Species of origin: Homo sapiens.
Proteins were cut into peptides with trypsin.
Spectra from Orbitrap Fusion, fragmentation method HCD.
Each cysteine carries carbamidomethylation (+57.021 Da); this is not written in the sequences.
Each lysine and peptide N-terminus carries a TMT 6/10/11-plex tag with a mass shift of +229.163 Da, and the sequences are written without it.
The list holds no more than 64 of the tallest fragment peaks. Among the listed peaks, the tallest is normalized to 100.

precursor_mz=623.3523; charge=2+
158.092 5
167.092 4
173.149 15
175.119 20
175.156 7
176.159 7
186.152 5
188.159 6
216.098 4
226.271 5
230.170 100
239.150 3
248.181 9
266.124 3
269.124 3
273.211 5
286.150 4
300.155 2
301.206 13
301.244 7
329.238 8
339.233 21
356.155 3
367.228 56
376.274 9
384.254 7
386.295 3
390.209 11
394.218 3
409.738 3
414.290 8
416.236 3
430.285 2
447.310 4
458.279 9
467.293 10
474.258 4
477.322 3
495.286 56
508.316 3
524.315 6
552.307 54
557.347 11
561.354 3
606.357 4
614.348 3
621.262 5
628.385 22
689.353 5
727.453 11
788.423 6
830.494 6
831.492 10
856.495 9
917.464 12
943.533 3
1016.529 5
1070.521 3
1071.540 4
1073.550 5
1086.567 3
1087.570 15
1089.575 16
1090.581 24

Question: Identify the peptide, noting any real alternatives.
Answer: VEVAVESQR [secure, 99%]

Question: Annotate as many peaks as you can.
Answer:
175.12 y1
390.21 y3
689.35 y6
788.42 y7
917.46 y8
329.24 b1
458.28 b2
557.35 b3
628.39 b4
727.45 b5
856.50 b6
943.53 b7
158.09 y1-NH3
286.15 y2-NH3
301.24 a1
430.29 a2
614.35 precursor-H2O(2+)
300.16 internal EVA
230.17 whole tag

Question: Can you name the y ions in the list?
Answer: y1, y3, y6, y7 and y8.